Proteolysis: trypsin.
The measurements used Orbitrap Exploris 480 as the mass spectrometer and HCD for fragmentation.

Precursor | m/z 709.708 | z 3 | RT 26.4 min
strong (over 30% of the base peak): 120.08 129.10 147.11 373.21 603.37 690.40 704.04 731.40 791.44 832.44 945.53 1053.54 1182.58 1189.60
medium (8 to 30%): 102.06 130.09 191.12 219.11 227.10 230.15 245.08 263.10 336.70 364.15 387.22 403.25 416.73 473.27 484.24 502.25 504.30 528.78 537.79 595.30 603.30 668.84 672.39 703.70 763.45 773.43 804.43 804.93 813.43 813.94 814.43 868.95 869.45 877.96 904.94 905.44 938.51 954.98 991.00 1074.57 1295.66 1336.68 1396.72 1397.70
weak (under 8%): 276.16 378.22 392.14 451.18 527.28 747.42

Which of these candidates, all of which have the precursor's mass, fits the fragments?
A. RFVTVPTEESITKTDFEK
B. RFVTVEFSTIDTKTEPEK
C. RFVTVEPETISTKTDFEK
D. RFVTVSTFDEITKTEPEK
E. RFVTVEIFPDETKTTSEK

D; RFVTVSTFDEITKTEPEK. Series b and y, matched ions: 6 for A, 16 for B, 6 for C, 29 for D and 7 for E.

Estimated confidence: firm, 99%
Peak labels: 102.06 [imm E], 120.08 [imm F], 129.10 [y_1-18], 130.09 [y_1-17], 147.11 [y_1], 227.10 [int(EP)], 230.15 [int(TK)], 245.08 [int(DE)], 263.10 [int(FD)], 276.16 [y_2], 336.70 [b_6-18^2], 364.15 [int(TFD)], 373.21 [y_3], 387.22 [b_7-18^2], 392.14 [int(FDE)], 403.25 [b_3], 416.73 [y_7^2], 451.18 [int(STFD)], 473.27 [y_8^2], 484.24 [y_4-18], 502.25 [y_4], 504.30 [b_4], 527.28 [b_9^2], 528.78 [y_9-18^2], 537.79 [y_9^2], 595.30 [y_10^2], 603.30 [y_5], 603.37 [b_5], 668.84 [y_11^2], 672.39 [b_6-18], 690.40 [b_6], 703.70 [parent-18^3], 704.04 [parent-17^3], 731.40 [y_6], 763.45 [a_7], 773.43 [b_7-18], 791.44 [b_7], 804.43 [b_14-18^2], 804.93 [b_14-17^2], 813.43 [b_14^2], 813.94 [b_14^2 iso1], 814.43 [y_7-18], 832.44 [y_7], 868.95 [b_15-18^2], 869.45 [b_15-18^2 iso1], 877.96 [b_15^2], 938.51 [b_8], 945.53 [y_8], 991.00 [b_17^2], 1053.54 [b_9], 1074.57 [y_9], 1182.58 [b_10], 1189.60 [y_10], 1295.66 [b_11], 1396.72 [b_12]